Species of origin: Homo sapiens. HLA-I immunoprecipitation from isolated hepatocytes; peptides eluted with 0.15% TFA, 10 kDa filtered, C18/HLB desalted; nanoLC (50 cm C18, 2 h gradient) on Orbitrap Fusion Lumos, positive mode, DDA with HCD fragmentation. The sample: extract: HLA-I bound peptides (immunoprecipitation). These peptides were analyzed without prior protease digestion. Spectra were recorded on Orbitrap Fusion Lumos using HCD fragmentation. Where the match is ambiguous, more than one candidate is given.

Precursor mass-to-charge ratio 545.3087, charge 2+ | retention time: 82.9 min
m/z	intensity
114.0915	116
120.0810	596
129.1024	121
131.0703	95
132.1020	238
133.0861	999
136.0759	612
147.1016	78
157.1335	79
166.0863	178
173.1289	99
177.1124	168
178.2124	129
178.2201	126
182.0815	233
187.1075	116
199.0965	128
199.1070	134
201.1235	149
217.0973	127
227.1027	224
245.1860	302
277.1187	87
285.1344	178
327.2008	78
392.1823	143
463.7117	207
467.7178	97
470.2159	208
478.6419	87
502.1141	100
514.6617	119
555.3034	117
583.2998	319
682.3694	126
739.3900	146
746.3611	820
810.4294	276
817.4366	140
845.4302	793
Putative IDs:
1. FHNAIYVLL, 99%
Modified residues: none
Calculated monoisotopic mass: 1088.6019 Da
Precursor mass error: +0.9 ppm
Share of listed intensity explained: 49%
Neutral mass: 1088.603 Da
Order not shown by the fragments: F1-H2, N3-A4
What each peak is: {"114.0915": "y1-18", "120.0810": "immonium F", "132.1020": "y1", "136.0759": "immonium Y", "245.1860": "y2", "285.1344": "b2", "470.2159": "b4", "555.3034": "a5", "583.2998": "b5", "746.3611": "b6", "817.4366": "a7", "845.4302": "b7"}